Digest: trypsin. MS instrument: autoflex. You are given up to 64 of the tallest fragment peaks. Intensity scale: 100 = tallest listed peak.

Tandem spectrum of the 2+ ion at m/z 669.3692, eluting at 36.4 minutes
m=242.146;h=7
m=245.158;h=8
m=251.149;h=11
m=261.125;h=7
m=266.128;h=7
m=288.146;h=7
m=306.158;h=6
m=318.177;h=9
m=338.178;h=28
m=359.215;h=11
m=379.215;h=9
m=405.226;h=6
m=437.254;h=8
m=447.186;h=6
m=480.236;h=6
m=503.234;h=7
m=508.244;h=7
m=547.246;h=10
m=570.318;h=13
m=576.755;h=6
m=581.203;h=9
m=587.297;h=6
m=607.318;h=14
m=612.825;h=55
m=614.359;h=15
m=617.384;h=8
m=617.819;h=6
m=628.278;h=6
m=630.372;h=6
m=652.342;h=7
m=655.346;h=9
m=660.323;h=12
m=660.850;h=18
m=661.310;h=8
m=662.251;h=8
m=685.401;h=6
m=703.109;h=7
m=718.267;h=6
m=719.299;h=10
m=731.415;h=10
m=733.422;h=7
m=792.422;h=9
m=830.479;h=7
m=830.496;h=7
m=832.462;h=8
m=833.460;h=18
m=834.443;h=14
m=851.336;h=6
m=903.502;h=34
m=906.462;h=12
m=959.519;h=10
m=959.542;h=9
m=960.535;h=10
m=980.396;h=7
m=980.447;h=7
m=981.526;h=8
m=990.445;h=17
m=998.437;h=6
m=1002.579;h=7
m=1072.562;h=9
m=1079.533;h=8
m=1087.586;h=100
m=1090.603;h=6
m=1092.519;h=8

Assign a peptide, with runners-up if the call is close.
LHQEVNLVVMR
Confidence in the match: confident, 99%

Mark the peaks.
mz,ion
251.15,b2
288.15,y2-H2O
306.16,y2
405.23,y3
508.24,b4
607.32,b5
612.83,y10^2
617.38,y5
660.85,precursor-NH3^2
731.42,y6
830.50,y7
834.44,b7
959.54,y8
1087.59,y9